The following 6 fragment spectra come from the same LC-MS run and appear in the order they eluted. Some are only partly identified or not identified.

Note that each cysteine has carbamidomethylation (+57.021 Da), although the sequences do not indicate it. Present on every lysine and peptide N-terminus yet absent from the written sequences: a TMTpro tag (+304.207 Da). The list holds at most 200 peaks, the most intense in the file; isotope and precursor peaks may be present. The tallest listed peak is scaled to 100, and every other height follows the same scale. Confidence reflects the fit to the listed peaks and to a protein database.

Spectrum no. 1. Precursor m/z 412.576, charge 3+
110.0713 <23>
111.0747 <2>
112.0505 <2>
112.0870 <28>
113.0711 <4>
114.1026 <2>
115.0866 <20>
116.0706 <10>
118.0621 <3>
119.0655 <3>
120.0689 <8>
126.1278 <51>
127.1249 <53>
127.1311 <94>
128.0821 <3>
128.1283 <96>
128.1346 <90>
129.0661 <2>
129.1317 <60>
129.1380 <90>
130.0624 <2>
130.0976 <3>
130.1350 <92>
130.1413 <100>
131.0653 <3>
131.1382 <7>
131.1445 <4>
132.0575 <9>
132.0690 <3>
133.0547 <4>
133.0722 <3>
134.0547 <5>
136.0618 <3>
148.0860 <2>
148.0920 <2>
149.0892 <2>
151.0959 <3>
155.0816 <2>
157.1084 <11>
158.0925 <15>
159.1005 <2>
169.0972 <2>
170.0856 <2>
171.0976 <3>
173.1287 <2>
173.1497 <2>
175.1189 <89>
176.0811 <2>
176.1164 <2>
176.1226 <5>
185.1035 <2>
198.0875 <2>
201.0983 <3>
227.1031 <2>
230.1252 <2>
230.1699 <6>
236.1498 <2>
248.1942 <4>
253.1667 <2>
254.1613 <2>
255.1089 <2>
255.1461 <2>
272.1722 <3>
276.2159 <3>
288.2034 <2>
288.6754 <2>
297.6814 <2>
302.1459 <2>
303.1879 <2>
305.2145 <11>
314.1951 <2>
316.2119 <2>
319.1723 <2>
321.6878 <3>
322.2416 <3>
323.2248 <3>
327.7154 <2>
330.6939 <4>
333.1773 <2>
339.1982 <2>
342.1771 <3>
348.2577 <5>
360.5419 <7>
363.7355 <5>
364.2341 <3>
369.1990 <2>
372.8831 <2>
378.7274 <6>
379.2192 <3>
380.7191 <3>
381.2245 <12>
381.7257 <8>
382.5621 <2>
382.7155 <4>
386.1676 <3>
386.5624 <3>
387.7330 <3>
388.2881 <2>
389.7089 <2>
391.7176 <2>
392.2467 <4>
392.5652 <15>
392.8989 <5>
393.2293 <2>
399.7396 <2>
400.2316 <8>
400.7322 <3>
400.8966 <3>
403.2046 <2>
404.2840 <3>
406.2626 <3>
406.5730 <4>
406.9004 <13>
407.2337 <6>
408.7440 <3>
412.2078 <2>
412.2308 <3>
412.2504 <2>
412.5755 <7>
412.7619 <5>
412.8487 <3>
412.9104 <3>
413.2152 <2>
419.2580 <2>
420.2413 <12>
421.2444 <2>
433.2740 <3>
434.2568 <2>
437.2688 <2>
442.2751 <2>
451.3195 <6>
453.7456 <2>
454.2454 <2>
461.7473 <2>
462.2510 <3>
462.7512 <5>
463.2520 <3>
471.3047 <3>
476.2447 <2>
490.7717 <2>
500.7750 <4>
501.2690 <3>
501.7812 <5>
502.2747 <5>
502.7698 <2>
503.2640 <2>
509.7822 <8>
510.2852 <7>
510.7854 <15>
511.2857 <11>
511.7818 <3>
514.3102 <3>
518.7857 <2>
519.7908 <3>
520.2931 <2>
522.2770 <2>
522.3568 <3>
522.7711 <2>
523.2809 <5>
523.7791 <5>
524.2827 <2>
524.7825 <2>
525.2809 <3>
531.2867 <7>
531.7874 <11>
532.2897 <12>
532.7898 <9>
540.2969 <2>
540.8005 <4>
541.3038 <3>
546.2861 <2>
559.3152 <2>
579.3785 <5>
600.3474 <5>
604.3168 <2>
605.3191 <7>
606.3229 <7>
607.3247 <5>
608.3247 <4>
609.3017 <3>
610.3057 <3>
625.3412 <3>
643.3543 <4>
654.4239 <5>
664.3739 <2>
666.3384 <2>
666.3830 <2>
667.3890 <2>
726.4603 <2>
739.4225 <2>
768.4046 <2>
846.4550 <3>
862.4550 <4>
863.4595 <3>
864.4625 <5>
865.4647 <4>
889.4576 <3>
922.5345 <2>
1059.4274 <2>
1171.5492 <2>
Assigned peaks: no ion series assigned
Candidates: no confident match

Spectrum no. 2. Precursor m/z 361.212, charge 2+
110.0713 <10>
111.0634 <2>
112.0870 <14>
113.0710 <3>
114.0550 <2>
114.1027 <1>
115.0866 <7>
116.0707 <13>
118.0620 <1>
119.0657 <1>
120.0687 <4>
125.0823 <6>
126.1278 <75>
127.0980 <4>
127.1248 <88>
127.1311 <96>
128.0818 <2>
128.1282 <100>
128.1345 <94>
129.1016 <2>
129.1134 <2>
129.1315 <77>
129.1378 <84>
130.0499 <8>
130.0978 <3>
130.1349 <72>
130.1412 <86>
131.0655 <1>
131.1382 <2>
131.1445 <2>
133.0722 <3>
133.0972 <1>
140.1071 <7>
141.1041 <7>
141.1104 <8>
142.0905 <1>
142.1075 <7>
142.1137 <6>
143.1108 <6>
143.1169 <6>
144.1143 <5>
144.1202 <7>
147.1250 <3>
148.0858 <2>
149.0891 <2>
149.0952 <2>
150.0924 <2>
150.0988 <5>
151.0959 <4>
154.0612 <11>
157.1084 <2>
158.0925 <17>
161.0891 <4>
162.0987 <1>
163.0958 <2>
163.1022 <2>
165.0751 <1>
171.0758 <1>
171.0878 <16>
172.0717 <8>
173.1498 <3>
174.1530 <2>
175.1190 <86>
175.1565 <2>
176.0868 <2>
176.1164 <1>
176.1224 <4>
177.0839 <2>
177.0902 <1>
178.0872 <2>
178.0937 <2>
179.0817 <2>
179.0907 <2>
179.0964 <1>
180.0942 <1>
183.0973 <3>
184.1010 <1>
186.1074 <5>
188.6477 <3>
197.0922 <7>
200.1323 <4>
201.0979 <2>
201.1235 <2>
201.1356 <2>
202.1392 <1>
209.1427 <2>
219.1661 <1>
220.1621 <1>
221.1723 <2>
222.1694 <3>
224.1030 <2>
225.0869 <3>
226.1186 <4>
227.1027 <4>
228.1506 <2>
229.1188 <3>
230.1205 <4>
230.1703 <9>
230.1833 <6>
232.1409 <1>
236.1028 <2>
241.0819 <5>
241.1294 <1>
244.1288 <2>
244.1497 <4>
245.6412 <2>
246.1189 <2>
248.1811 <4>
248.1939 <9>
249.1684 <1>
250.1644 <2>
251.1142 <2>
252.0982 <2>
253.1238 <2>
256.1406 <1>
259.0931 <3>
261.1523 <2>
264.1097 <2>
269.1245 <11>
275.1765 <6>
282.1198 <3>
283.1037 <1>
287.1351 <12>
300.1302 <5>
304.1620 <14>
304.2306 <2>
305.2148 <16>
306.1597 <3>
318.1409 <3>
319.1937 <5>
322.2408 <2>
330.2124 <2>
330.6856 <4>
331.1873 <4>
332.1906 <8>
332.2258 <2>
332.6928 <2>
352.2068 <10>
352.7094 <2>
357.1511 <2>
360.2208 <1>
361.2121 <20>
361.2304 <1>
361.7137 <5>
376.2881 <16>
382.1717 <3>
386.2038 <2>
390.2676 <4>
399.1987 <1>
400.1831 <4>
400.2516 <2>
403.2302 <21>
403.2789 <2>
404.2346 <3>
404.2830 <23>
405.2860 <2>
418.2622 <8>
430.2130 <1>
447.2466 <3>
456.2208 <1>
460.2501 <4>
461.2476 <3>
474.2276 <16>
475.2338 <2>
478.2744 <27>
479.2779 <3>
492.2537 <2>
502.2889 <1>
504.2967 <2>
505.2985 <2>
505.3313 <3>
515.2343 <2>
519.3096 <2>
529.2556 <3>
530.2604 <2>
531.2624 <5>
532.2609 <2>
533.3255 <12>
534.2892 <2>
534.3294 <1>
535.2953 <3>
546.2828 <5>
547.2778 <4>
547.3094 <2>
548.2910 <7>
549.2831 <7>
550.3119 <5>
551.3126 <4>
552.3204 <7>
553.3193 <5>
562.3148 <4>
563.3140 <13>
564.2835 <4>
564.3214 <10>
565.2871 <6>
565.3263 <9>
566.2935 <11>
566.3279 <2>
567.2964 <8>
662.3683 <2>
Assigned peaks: no ion series assigned
Candidates: unknown

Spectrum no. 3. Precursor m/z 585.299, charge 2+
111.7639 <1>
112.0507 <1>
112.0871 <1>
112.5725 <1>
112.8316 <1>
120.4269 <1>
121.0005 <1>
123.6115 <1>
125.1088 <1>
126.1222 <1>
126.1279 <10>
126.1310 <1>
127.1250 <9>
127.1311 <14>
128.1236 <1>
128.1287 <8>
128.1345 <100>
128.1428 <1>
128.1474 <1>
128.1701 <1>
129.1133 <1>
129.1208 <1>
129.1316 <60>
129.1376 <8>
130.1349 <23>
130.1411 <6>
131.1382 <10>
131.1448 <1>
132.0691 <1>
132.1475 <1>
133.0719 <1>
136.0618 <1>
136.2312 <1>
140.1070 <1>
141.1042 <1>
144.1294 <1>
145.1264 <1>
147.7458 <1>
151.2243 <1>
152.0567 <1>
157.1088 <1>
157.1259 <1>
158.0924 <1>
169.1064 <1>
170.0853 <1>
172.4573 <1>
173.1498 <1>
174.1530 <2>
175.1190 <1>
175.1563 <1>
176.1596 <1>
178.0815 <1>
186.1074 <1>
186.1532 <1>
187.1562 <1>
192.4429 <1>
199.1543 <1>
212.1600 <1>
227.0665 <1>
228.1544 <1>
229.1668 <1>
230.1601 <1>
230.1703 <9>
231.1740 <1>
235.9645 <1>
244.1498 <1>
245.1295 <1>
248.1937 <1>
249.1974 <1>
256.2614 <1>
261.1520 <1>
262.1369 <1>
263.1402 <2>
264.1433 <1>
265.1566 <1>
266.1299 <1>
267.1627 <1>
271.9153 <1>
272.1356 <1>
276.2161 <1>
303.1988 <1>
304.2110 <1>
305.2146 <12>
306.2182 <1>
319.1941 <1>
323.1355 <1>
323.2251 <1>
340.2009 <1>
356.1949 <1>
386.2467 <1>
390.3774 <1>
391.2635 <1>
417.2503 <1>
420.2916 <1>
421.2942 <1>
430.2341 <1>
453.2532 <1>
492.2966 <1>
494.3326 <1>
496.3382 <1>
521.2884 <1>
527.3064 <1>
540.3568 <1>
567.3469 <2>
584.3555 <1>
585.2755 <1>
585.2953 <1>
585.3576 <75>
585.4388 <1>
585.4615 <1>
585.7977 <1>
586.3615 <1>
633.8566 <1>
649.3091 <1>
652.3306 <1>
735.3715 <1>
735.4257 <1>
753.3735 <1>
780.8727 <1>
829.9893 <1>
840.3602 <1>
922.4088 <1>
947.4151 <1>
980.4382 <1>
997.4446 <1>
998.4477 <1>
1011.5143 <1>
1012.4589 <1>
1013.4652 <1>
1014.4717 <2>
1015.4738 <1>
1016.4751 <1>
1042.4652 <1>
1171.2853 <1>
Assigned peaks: no ion series assigned
Candidates: none found

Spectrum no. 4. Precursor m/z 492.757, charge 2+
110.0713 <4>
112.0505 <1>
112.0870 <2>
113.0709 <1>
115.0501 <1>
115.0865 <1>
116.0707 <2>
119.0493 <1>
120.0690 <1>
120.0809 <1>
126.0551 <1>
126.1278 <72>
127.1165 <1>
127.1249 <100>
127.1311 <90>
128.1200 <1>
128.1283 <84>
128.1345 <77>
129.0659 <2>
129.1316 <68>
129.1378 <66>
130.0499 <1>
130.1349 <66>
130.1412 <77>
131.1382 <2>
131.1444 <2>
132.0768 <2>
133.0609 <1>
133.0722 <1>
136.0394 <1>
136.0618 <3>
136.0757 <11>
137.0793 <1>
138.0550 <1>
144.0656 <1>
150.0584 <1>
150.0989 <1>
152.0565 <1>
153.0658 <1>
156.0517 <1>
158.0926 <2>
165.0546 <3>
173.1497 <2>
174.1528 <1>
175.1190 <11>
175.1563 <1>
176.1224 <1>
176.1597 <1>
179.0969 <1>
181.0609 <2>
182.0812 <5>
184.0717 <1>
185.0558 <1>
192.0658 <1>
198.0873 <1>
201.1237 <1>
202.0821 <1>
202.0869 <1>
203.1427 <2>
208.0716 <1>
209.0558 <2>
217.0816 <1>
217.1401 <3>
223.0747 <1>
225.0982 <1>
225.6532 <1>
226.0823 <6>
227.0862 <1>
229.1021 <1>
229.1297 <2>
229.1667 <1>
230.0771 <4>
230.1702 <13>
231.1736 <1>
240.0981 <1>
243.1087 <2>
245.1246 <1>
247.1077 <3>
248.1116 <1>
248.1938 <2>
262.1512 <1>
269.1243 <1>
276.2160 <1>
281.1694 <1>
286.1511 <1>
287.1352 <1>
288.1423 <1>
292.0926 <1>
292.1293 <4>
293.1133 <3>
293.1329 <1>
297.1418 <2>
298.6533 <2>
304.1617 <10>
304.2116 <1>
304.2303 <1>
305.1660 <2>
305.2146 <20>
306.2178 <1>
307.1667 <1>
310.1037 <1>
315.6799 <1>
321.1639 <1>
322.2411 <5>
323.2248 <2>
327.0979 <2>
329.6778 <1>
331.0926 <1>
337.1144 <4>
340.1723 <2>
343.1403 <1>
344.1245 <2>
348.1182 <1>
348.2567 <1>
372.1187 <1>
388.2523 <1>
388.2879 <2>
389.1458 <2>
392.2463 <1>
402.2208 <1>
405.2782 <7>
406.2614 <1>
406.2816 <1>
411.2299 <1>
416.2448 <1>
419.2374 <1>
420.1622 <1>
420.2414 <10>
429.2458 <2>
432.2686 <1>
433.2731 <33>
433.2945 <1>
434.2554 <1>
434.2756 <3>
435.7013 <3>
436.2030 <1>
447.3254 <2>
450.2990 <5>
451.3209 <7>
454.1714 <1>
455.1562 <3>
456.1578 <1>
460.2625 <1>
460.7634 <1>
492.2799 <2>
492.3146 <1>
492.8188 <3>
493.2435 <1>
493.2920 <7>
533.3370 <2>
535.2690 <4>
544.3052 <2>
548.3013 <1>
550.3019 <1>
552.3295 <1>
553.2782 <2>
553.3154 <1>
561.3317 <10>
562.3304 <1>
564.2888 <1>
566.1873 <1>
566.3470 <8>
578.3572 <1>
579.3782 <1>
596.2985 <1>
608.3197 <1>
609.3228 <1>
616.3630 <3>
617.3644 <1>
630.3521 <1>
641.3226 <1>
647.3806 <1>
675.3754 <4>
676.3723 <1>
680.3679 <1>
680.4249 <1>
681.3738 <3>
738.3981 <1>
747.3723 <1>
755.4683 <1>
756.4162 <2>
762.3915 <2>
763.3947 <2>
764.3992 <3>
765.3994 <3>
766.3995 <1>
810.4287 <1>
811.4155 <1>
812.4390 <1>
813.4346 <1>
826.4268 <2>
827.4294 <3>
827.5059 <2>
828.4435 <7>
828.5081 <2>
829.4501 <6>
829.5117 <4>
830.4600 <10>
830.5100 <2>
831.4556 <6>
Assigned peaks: no ion series assigned
Candidates: not identified

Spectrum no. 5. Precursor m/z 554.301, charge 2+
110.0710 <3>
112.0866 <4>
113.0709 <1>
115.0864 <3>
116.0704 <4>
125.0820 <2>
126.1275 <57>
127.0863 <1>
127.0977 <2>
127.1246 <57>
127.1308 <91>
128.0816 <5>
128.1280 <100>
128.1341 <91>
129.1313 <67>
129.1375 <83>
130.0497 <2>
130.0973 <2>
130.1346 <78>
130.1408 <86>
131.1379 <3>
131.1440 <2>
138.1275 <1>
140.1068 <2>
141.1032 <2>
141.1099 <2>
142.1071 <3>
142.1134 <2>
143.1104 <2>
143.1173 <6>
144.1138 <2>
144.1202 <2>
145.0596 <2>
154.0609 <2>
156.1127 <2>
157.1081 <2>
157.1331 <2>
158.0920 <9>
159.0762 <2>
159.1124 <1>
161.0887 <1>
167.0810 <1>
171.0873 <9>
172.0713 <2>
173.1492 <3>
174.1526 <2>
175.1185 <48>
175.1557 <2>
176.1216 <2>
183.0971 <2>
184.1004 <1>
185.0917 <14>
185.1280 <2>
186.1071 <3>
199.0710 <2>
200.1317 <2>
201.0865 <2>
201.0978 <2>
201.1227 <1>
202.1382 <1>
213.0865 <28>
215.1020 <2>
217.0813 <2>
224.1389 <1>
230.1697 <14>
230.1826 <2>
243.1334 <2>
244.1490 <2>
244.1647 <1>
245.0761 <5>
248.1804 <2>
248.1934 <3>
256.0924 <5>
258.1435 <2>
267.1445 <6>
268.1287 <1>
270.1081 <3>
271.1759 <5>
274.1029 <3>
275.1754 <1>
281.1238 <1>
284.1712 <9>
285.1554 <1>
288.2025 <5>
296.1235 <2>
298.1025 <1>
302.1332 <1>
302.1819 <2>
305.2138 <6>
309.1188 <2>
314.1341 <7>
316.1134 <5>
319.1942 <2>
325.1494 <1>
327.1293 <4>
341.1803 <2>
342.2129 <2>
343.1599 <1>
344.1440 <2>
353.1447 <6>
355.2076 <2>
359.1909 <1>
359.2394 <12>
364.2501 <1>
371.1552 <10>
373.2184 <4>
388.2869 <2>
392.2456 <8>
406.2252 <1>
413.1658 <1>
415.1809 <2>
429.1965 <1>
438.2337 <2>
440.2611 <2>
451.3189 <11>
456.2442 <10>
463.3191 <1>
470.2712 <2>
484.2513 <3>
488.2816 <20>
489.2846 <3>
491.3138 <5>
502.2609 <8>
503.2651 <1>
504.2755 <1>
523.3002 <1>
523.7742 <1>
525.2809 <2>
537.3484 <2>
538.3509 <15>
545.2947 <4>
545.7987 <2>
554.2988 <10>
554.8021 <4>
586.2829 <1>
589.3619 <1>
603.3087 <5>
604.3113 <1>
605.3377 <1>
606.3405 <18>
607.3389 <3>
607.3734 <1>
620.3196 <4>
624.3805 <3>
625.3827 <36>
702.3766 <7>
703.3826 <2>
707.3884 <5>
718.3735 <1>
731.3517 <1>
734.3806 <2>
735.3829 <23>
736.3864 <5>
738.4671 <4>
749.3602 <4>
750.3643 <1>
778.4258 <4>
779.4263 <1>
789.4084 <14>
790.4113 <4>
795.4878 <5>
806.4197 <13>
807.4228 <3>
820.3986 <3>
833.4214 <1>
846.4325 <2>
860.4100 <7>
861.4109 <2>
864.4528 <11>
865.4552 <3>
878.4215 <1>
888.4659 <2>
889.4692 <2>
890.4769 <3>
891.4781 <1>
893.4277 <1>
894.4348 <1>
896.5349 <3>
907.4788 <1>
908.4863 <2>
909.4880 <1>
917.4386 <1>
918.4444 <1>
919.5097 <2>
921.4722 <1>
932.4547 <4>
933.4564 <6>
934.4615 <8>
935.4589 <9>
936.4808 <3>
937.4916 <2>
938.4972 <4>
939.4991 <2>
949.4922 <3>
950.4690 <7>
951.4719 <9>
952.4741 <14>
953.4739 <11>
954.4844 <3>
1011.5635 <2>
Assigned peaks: 175.1185 y1 +R; 288.2025 y2 +L; 359.2394 y3 +A; 488.2816 y4 +E; 620.3196 b3 +DAE; 749.3602 b4 +E; 820.3986 b5 +A; 157.1081 y1-H2O; 158.0920 y1-NH3; 271.1759 y2-NH3; 342.2129 y3-NH3; 470.2712 y4-H2O; 731.3517 b4-H2O; 392.2456 a1; 545.2947 p-H2O++; 554.2988 p++; 112.0866 imm R-NH3; 305.2138 tag ion; 126.1275 tag reporter; 127.1246 tag reporter; 127.1308 tag reporter; 128.1280 tag reporter; 128.1341 tag reporter; 129.1313 tag reporter; 129.1375 tag reporter; 130.1346 tag reporter; 130.1408 tag reporter; 131.1379 tag reporter; 131.1440 tag reporter; 176.1216 y1 iso1; 489.2846 y4 iso1; 545.7987 p-H2O++ iso1; 554.8021 p++ iso1; 750.3643 b4 iso1
Candidates: {"DAEEALR": "tentative, 45%"}

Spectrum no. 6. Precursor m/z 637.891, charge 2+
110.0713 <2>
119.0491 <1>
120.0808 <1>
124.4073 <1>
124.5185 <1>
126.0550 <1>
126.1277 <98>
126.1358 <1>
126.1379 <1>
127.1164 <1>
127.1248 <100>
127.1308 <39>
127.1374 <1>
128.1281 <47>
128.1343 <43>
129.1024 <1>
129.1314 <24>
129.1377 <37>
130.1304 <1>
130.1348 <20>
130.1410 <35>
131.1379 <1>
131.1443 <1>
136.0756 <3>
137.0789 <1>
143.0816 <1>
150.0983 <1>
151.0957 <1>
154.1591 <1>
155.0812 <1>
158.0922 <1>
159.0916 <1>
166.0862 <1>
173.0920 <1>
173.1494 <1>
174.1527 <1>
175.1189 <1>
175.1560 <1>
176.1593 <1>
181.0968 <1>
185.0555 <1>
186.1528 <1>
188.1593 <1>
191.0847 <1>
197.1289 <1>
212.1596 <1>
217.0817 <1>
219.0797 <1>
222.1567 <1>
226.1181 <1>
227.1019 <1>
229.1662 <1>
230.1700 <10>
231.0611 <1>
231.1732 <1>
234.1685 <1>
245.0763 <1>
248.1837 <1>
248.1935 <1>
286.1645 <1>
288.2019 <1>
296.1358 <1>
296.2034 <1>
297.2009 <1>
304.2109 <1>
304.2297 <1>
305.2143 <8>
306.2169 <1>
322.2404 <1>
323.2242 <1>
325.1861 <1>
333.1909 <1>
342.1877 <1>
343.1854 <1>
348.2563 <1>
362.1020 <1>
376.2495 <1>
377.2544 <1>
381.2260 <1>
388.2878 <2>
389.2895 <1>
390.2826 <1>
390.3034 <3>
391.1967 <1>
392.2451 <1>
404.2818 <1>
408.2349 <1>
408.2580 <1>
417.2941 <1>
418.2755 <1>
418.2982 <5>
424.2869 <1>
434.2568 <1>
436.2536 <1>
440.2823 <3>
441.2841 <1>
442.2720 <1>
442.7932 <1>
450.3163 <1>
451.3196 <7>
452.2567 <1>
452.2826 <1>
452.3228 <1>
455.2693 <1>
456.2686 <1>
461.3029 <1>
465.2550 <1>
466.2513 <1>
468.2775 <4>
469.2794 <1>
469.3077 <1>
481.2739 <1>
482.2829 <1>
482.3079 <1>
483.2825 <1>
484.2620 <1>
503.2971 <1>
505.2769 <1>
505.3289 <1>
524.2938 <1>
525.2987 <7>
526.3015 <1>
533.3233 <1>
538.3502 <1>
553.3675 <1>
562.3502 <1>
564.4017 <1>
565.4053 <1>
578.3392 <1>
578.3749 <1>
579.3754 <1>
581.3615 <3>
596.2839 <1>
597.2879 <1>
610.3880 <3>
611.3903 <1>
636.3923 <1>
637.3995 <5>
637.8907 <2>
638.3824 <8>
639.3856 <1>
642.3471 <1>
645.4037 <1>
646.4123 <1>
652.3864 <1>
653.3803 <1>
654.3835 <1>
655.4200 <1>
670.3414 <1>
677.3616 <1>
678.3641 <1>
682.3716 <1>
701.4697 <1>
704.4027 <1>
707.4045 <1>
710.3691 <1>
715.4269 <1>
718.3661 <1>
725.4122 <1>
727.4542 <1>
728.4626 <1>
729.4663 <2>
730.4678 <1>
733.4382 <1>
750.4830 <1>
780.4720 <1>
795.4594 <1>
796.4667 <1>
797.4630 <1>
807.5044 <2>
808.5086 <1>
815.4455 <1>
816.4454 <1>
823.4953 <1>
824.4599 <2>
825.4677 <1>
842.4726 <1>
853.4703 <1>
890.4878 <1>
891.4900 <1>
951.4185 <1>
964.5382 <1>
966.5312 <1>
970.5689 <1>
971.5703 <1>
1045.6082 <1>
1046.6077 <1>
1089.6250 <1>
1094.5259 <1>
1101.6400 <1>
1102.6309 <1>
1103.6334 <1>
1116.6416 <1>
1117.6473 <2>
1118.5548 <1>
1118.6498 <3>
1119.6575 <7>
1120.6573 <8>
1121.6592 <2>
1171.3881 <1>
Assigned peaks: no ion series assigned
Candidates: no confident match

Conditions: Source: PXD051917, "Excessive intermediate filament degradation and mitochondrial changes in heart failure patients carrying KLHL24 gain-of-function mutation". Organism of origin: Homo sapiens. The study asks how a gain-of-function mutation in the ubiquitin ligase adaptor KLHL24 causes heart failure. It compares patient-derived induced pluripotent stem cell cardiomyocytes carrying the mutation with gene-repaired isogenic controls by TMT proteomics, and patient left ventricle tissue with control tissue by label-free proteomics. The sample was digested using trypsin. Mass spectrometer: Orbitrap Exploris 480. Fragmentation method: HCD.